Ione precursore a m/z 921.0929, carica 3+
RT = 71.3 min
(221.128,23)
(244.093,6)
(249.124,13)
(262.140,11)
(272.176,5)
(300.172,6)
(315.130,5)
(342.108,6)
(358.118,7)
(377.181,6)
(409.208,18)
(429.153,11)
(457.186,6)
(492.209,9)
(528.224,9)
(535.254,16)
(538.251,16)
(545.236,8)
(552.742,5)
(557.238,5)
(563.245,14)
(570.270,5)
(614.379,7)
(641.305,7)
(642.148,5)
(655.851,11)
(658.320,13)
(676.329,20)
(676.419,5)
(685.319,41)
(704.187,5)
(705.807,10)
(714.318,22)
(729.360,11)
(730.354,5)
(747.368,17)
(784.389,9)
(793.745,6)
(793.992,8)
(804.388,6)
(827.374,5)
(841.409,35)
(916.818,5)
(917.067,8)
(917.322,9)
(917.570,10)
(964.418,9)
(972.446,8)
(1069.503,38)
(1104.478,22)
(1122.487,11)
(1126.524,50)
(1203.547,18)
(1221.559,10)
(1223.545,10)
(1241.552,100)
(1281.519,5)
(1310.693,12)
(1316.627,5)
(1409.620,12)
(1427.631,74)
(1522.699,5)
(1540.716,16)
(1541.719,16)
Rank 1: TFQDALAGC(cam)GTVIWN(deam)GPMGVFEFDK
Match probability: 99%
Close rivals: none in contention
Molecular formula: C125H181N29O38S2
Precursor mass error: +0.2 ppm
Intensity explained: 82%
Bonds covered: 21 of 24
Protein: Phosphoglycerate kinase (pgk, P74421)
Protein positions: 307-331
Organism: Synechocystis sp.
Measured neutral mass: 2760.257 Da
Order taken from the database: T1-F2, G10-T11, D24-K25
What each peak is: 221.128: a2; 244.093: internal-QD; 249.124: b2; 262.140: y2; 272.176: internal-IW-CO; 300.172: internal-IW; 315.130: internal-QDA; 377.181: b3; 409.208: y3; 492.209: b4; 535.254: y9++; 538.251: y4; 545.236: b5-H2O; 563.245: b5; 658.320: b6-H2O; 676.329: b6; 685.319: y5; 705.807: y12-NH3++; 714.318: y12++; 729.360: b7-H2O; 747.368: b7; 784.389: y6; 804.388: b8; 841.409: y7; 964.418: b9; 972.446: y8; 1069.503: y9; 1104.478: b11-H2O; 1122.487: b11; 1126.524: y10; 1203.547: b12-H2O; 1221.559: b12; 1223.545: y11-H2O; 1241.552: y11; 1316.627: b13-H2O; 1409.620: y12-H2O; 1427.631: y12; 1522.699: y13-H2O; 1540.716: y13; 1541.719: y13 isotope

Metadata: The origin of the sample is Synechocystis sp. PCC 6803 substr. GT-I. Conditions of this sample: strain: PCC 6803 substrain GT-I; material: cells; medium: BG-11; setting: turbidostat photobioreactor, artificial day-night light regime, 7% CO2. For digestion, trypsin was used. Measured on Q Exactive HF (HCD).